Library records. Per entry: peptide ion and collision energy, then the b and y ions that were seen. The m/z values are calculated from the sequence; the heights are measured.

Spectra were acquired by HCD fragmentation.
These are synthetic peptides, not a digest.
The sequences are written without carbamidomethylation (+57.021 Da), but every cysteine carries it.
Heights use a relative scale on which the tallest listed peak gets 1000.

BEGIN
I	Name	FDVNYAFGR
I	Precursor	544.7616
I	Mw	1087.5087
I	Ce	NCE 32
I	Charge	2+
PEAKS
* 175.119,112 y1
* 232.140,119 y2
* 263.103,729 b2
* 362.171,118 b3
* 364.180,12 y6^2
* 379.209,261 y3
* 450.246,633 y4
* 471.227,17 y8^2
* 476.214,61 b4
* 613.309,625 y5
* 639.277,29 b5
* 710.314,121 b6
* 727.352,1000 y6
* 826.421,603 y7
* 941.448,352 y8
END

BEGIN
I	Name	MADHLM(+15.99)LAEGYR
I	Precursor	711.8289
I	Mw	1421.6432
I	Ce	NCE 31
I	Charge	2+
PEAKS
* 175.119,551 y1
* 395.204,730 y3
* 455.171,1000 b4
* 524.246,335 y4
* 553.277,727 y9^2
* 568.255,626 b5
* 595.283,566 y5
* 610.790,364 y10^2
* 646.309,288 y11^2
* 708.367,709 y6
* 715.290,191 b6
* 855.403,736 y7
* 968.487,616 y8
END

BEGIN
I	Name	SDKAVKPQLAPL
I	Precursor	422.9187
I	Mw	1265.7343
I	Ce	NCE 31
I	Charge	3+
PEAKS
* 132.102,119 y1
* 166.084,13 b3^2
* 203.066,188 b2
* 229.155,911 y2
* 331.161,157 b3
* 402.198,413 b4
* 427.740,191 b8^2
* 484.282,326 b9^2
* 501.267,1000 b5
* 519.801,468 b10^2
* 629.362,90 b6
* 726.414,25 b7
* 854.473,52 b8
END

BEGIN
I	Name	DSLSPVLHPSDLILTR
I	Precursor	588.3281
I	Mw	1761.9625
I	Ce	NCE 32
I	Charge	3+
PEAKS
* 175.119,43 y1
* 203.066,152 b2
* 276.167,12 y2
* 316.150,76 b3
* 389.251,39 y3
* 403.182,65 b4
* 457.769,97 y8^2
* 502.335,22 y4
* 526.298,229 y9^2
* 582.840,88 y10^2
* 615.419,111 y5
* 632.375,46 y11^2
* 680.901,577 y12^2
* 724.417,451 y13^2
* 730.446,29 y6
* 780.959,80 y14^2
* 817.478,50 y7
* 914.531,1000 y8
* 946.499,7 b9
* 1051.589,272 y9
* 1164.674,79 y10
* 1263.742,21 y11
END

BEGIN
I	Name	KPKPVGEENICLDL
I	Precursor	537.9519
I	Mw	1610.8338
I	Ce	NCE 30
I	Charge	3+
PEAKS
* 132.102,858 y1
* 226.155,222 b2
* 247.129,1000 y2
* 275.689,3 b5^2
* 354.250,63 b3
* 360.213,62 y3
* 368.721,15 b7^2
* 433.243,30 b8^2
* 451.303,4 b4
* 490.264,727 b9^2
* 520.244,42 y4
* 546.806,677 b10^2
* 550.371,47 b5
* 607.393,11 b6
* 626.821,607 b11^2
* 683.363,230 b12^2
* 736.435,32 b7
* 740.877,382 b13^2
* 865.478,27 b8
* 979.521,108 b9
* 1092.605,110 b10
END

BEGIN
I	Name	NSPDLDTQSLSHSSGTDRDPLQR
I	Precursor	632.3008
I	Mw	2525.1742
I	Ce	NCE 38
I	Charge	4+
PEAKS
* 175.119,181 y1
* 202.082,50 b2
* 257.161,9 y4^2
* 299.135,12 b3
* 303.178,19 y2
* 382.195,6 y10^3
* 392.725,77 y6^2
* 414.162,8 b4
* 456.892,36 y12^3
* 485.903,26 y13^3
* 513.314,1000 y4
* 523.597,9 y14^3
* 527.246,6 b5
* 529.273,10 y9^2
* 552.608,17 y15^3
* 572.789,66 y10^2
* 595.294,26 y16^3
* 616.305,174 y11^2
* 628.341,30 y5
* 667.319,18 y18^3
* 684.834,127 y12^2
* 728.350,215 y13^2
* 784.442,37 y6
* 784.892,115 y14^2
* 828.408,210 y15^2
* 892.438,156 y16^2
* 942.962,21 y17^2
* 1000.475,16 y18^2
* 1114.531,12 y20^2
END

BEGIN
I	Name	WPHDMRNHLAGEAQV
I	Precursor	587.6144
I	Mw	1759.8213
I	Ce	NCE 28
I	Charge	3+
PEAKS
* 118.086,431 y1
* 159.095,235 W immonium
* 211.103,45 b3^2
* 246.145,94 y2
* 284.139,94 b2
* 421.198,35 b3
* 536.225,81 b4
* 537.738,123 b8^2
* 594.280,176 b9^2
* 629.799,320 b10^2
* 658.309,116 b11^2
* 722.831,837 b12^2
* 739.352,53 y13^2
* 758.349,1000 b13^2
* 787.878,47 y14^2
* 822.378,400 b14^2
* 823.367,250 b6
END

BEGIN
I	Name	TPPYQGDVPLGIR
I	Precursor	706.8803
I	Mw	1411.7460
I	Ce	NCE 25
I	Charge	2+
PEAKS
* 175.119,29 y1
* 199.108,269 b2
* 288.203,4 y2
* 296.160,43 b3
* 345.224,22 y3
* 458.309,6 y4
* 459.224,61 b4
* 477.772,9 y9^2
* 555.361,160 y5
* 559.304,19 y10^2
* 587.282,102 b5
* 607.830,651 y11^2
* 644.304,14 b6
* 654.430,131 y6
* 656.356,1000 y12^2
* 759.331,50 b7
* 769.457,31 y7
* 826.478,225 y8
* 858.399,71 b8
* 954.537,141 y9
* 1068.536,9 b10
* 1117.600,67 y10
* 1214.653,514 y11
* 1238.642,11 b12
END

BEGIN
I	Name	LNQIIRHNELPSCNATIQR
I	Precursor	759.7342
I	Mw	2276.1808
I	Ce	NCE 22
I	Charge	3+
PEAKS
* 175.119,126 y1
* 228.134,42 b2
* 303.178,67 y2
* 356.193,66 b3
* 469.277,31 b4
* 495.286,61 b8^2
* 523.756,435 y9^2
* 559.807,357 b9^2
* 580.298,43 y10^2
* 582.361,18 b5
* 616.349,1000 b10^2
* 664.875,51 b11^2
* 702.389,25 y6
* 708.391,26 b12^2
* 738.462,35 b6
* 770.370,47 y13^2
* 788.407,33 b13^2
* 848.421,61 y14^2
* 862.420,41 y7
* 875.521,28 b7
* 904.963,62 y15^2
* 949.452,37 y8
* 961.505,79 y16^2
* 1025.534,62 y17^2
* 1046.505,548 y9
* 1159.589,51 y10
* 1231.691,126 b10
END

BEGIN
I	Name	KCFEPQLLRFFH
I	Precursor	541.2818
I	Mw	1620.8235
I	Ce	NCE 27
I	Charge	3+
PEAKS
* 156.077,685 y1
* 289.133,107 b2
* 303.145,62 y2
* 331.652,10 b5^2
* 360.203,22 y5^2
* 395.681,30 b6^2
* 416.745,23 y6^2
* 436.201,22 b3
* 450.214,48 y3
* 452.223,12 b7^2
* 480.774,14 y7^2
* 529.301,805 y8^2
* 565.244,159 b4
* 586.816,59 b9^2
* 593.822,97 y9^2
* 606.315,97 y4
* 660.350,93 b10^2
* 662.297,19 b5
* 667.356,439 y10^2
* 719.399,179 y5
* 733.884,580 b11^2
* 747.372,1000 y11^2
* 790.355,73 b6
* 832.483,121 y6
* 903.439,11 b7
* 960.541,14 y7
* 1057.594,189 y8
* 1186.637,21 y9
END